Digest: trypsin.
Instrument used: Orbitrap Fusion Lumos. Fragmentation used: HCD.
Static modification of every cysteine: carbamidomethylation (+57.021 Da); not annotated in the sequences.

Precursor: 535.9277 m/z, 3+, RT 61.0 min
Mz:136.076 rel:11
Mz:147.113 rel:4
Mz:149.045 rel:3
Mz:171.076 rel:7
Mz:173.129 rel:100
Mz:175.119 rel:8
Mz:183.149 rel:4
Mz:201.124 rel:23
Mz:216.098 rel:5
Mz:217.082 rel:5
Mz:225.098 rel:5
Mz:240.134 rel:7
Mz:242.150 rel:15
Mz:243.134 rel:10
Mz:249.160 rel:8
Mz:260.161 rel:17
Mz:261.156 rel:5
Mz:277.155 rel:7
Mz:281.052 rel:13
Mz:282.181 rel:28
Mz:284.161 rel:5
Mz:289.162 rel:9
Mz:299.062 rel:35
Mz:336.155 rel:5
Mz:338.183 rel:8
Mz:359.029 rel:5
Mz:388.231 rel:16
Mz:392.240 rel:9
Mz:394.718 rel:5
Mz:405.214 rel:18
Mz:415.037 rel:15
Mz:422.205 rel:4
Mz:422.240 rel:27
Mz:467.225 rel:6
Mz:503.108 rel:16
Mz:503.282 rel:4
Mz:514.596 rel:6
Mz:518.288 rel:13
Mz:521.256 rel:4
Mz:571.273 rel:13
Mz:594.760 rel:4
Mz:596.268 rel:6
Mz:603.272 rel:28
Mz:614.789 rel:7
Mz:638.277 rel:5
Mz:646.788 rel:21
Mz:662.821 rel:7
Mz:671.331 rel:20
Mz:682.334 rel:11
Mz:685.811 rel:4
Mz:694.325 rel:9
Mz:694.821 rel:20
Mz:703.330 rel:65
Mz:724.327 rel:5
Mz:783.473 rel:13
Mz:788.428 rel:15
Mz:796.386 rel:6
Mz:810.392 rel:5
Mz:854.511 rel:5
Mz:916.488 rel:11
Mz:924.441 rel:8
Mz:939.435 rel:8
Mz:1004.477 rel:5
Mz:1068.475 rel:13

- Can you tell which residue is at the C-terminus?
  The residue is arginine (R).

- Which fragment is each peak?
  175.119: y1
289.162: y2
388.231: y3
682.334: y5
810.392: y6
939.435: y7
1068.475: y8
603.272: y9²⁺
646.788: y10²⁺
703.330: y11²⁺
201.124: b2
796.386: b7
924.441: b8
1004.477: y8-CH4SO
571.273: y9-CH4SO²⁺
594.760: y9-NH3²⁺
614.789: y10-CH4SO²⁺
638.277: y10-NH3²⁺
671.331: y11-CH4SO²⁺
694.325: y11-H2O²⁺
694.821: y11-NH3²⁺
173.129: a2
514.596: parent-CH4SO³⁺
225.098: SH internal
338.183: LSH internal
467.225: LSHE internal

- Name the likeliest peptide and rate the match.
  SILSHEEQM[+15.9949]FVNR
Assignment confidence: confident, 99%
Competing matches: none in contention

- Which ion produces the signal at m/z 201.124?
  m/z 201.124 is labelled b2, which refers to the first 2 residues (SI), charge 1+.